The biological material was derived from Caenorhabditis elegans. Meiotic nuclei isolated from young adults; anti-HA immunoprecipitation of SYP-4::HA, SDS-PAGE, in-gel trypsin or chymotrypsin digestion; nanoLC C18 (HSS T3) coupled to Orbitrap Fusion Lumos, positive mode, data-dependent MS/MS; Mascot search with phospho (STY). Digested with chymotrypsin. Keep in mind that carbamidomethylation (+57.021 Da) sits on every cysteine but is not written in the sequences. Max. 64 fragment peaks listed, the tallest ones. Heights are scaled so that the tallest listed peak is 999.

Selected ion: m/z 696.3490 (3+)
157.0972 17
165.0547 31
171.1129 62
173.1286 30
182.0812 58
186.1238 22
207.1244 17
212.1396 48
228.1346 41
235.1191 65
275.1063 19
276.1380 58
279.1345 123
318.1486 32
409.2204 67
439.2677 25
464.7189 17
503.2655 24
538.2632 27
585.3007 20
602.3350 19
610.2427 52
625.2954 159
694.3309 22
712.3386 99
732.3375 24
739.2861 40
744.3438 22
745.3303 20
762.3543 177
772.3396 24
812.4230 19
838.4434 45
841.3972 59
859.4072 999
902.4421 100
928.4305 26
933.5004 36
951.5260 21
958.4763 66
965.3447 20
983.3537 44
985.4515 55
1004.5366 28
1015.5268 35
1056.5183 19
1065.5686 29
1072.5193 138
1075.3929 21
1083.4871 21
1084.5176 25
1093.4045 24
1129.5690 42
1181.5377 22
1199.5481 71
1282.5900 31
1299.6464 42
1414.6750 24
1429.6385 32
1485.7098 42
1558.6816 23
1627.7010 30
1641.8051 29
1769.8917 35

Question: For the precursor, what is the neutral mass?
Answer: Neutral mass: 2086.025 Da; formula: (m/z − 1.00728) × 3.

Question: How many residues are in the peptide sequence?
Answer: It has 20 residues.

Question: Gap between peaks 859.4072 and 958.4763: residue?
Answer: A residue mass of 99.0684, that of valine (V), matches the observed gap of 99.0691.

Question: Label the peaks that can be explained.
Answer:
- int GV, 157.0972
- b2, 171.1129
- int KG, 186.1238
- int PH-CO, 207.1244
- int IN, 228.1346
- int PH, 235.1191
- int M[Oxidation]K, 276.1380
- b3, 318.1486
- y3, 409.2204
- b5-CH4SO, 439.2677
- b5, 503.2655
- y4, 538.2632
- b6, 602.3350
- y5, 625.2954
- int PHSESR, 694.3309
- y6-H2O, 744.3438
- y6-NH3, 745.3303
- y6, 762.3543
- b10-CH4SO, 838.4434
- y7-H2O, 841.3972
- y7, 859.4072
- b10, 902.4421
- b11-CH4SO, 951.5260
- y8, 958.4763
- b11, 1015.5268
- b12-CH4SO, 1065.5686
- y9, 1072.5193
- b12, 1129.5690
- y12, 1299.6464
- y13, 1414.6750
- y14, 1485.7098
- y16, 1641.8051
- y17, 1769.8917

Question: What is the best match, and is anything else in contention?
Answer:
* AVM[Oxidation]KGVADGGINVPHSESRF [almost certain, 99%]

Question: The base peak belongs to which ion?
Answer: The annotation at m/z 859.4072 is y7, which stands for the last 7 residues (PHSESRF), charge 1+.

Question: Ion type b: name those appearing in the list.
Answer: b2, b3, b5, b6, b10, b11 and b12.